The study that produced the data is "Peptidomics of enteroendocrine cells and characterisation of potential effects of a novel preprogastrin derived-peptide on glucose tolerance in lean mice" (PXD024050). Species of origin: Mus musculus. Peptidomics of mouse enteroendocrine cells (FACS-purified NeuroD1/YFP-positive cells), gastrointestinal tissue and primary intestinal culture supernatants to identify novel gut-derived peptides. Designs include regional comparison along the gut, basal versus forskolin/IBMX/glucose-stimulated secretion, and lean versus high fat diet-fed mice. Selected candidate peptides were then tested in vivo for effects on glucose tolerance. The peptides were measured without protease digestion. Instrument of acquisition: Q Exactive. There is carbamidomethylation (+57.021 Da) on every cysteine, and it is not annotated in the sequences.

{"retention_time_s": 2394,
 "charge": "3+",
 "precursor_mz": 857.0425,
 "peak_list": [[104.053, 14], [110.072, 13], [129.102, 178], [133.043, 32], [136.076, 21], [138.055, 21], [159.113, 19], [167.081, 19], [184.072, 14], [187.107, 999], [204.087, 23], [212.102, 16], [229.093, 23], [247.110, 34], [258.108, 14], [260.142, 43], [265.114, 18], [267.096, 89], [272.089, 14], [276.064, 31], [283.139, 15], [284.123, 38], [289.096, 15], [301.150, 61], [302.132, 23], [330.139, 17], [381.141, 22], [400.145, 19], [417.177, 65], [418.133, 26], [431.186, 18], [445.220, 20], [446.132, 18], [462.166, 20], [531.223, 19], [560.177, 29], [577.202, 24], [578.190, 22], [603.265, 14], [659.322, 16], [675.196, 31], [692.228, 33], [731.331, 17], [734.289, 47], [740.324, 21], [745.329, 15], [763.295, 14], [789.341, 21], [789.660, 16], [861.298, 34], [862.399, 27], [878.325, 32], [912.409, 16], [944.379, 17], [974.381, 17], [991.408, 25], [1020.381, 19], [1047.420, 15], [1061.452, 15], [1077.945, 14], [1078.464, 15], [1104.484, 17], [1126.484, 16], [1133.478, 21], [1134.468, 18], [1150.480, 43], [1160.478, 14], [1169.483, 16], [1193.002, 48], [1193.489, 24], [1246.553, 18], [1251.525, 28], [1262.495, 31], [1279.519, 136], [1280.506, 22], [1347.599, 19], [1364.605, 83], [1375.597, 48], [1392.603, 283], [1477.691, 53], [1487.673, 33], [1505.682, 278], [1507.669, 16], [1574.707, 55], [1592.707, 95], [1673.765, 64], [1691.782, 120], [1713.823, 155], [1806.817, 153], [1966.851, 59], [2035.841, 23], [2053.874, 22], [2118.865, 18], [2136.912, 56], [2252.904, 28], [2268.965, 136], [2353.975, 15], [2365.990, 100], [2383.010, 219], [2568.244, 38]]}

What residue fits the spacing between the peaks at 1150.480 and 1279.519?
The interval measures 129.039 and matches glutamate (E), residue mass 129.043.

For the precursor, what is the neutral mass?
2568.106 Da, found by subtracting 1.00728 from the m/z and multiplying the difference by 3.

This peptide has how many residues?
Residue count: 22.

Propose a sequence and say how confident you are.
MKGQCEKCQEILSVDCSTNNPA [secure, 98%]

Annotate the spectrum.
187.107 y2+
1392.603 b11+
1505.682 b12+
2383.010 b20+
1806.817 b15+
2268.965 b19+
1279.519 b10+
1691.782 b14+
2365.990 b20-NH3+
1592.707 b13+
1364.605 a11+
1673.765 b14-H2O+
301.150 y3+
1966.851 b16+
2136.912 b18-H2O+
1574.707 b13-H2O+
1477.691 a12+
1375.597 b11-NH3+
734.289 b6+
260.142 b2+
1150.480 b9+
284.123 y3-NH3+
861.298 y8-NH3+
1487.673 b12-H2O+
878.325 y8+
133.043 imm(C(cam))
276.064 internal DC
1262.495 b10-NH3+
1251.525 a10+
862.399 b7+
302.132 internal SVD
229.093 internal NN
2035.841 b17-H2O+
2053.874 b17+
445.220 b4+
462.166 internal SVDC
531.223 internal CQEI
330.139 internal TNN
1126.484 b19-NH3++
212.102 internal NP
283.139 y3-H2O+
289.096 internal QC
1160.478 y11-NH3+
258.108 internal QE
104.053 imm(M)
603.265 y6+
763.295 y7+

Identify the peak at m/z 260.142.
For m/z 260.142, the assignment is b2+: the first 2 residues (MK), charge 1+.

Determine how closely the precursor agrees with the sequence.
The expected m/z is 857.0432, making the error -0.8 ppm.

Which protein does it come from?
Clusterin (Clu, Q06890), residues 297 to 318.